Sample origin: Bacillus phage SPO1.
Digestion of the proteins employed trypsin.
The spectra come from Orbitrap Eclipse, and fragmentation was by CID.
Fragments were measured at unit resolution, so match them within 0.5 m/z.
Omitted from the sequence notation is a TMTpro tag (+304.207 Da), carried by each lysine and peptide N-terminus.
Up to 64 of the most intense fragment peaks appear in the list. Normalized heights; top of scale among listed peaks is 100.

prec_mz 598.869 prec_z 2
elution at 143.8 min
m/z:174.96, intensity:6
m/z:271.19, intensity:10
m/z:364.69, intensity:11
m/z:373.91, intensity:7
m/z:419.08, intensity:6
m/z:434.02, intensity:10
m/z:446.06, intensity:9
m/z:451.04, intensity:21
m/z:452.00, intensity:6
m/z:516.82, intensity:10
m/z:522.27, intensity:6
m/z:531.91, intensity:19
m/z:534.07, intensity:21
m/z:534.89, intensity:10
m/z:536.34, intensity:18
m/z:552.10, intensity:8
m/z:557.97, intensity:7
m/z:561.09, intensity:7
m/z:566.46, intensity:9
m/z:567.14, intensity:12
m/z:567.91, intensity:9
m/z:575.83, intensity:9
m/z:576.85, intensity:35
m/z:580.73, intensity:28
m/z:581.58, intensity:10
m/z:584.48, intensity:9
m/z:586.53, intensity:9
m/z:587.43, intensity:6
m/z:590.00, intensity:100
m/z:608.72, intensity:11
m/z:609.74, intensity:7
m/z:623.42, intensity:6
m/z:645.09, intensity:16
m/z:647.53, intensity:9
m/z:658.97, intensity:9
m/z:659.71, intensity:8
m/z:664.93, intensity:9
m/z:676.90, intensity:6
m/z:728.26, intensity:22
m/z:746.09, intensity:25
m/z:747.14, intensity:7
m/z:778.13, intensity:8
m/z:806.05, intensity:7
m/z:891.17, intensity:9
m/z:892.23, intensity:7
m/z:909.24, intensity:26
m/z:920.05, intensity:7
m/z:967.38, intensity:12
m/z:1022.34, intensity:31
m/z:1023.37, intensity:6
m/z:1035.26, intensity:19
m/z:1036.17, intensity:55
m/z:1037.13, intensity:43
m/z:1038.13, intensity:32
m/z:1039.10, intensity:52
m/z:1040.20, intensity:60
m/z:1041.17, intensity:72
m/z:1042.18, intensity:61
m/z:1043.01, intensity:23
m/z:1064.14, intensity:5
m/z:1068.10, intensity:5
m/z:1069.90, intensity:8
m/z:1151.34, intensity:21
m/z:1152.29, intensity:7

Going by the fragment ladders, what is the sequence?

With m/z 598.869 and charge 2+, the precursor has a neutral mass of 1195.723 Da.

y series (read from the C-terminus; start 19.018, water plus a proton):
y1 174.96: +155.94 = R
y3 451.04: +276.08 = a mass that would fit E + F, or E + M(+15.99), or L/I + Y
y4 552.10: +101.06 = T
y5 664.93: +112.83 = L/I
y6 778.13: +113.20 = L/I
The last y ion falls 418.60 short of MH+, which corresponds to N with the terminal +304.21

b-ion ladder, read starting at the N-terminus, from a single proton (1.007):
b1 419.08: +418.07 = N with the terminal +304.21
b2 531.91: +112.83 = L/I
b3 645.09: +113.18 = L/I
b4 746.09: +101.00 = T
b5 909.24: +163.15 = Y
b6 1022.34: +113.10 = L/I
The last b ion falls 156.38 short of MH+ minus water, which corresponds to R

Assigned peptide NLLTYLR, theoretical mass 1195.725 Da. The mass differences alone cannot distinguish L from I.

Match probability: 0.99
Peak assignments: y1 174.96 | b1 419.08 | y3-NH3 434.02 | y3 451.04 | y3 iso1 452.00 | b2 531.91 | y4-H2O 534.07 | y4-H2O iso1 534.89 | y4 552.10 | parent-H2O^2 590.00 | b3 645.09 | y5 664.93 | b4-H2O 728.26 | b4 746.09 | b4 iso1 747.14 | y6 778.13 | b5-H2O 891.17 | b5 909.24 | b6 1022.34 | b6 iso1 1023.37